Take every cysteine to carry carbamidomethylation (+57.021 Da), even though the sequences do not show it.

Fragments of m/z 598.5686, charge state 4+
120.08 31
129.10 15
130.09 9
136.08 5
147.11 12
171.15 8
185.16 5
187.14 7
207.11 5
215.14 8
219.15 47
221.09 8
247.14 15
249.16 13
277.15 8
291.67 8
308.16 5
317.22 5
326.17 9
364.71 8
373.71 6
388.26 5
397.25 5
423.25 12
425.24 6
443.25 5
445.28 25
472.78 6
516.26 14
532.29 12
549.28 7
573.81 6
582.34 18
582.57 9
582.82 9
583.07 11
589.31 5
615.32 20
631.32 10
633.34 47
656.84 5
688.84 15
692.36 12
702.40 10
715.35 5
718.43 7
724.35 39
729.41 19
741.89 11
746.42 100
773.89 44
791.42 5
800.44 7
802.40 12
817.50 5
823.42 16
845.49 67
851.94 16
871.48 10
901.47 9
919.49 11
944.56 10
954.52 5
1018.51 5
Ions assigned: 746.42: b6 | 845.49: b7 | 219.15: int(FV-CO) | 633.34: b5 | 773.89: y15++ | 724.35: y14++ | 120.08: F immonium | 445.28: y5 | 615.32: b5-H2O | 729.41: y7 | 582.34: y6 | 823.42: y16++ | 688.84: y13++ | 129.10: y1-H2O | 247.14: int(FV) | 516.26: y15+++ | 423.25: b7++ | 532.29: b4 | 147.11: y1 | 692.36: b19+++ | 741.89: y15-CH4SO++ | 583.07: precursor-CH4SO++++ 2nd isotope | 631.32: y12++ | 944.56: b8 | 871.48: y9 | 130.09: y1-NH3 | 582.57: precursor-CH4SO++++ | 582.82: precursor-CH4SO++++ isotope | 364.71: b6-H2O++ | 291.67: y6++ | 215.14: int(TL) | 549.28: y16+++ | 718.43: a6 | 800.44: y8 | 187.14: int(TL-CO) | 472.78: b8++ | 573.81: y11++ | 373.71: b6++ | 1018.51: y10 | 817.50: a7 | 317.22: y3 | 791.42: y16-CH4SO++ | 388.26: y4 | 443.25: int(VETL) | 715.35: y14-H2O++ | 656.84: y13-CH4SO++
Best candidate: RFVETLVVADDKM[+15.9949]AAFHGAGLK 99%
Mass error: +1.5 ppm
Share of listed intensity explained: 84%
Bonds covered: 17 of 21
Protein: A disintegrin and metalloproteinase with thrombospondin motifs 4 (ADAMTS4, O75173)
Organism: Homo sapiens
Observed mass: 2390.245 Da
Order not fixed by the main ion series: R1-E4, G20-L21

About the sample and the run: The biological source of the sample is Homo sapiens. Note that fragmentation was by HCD.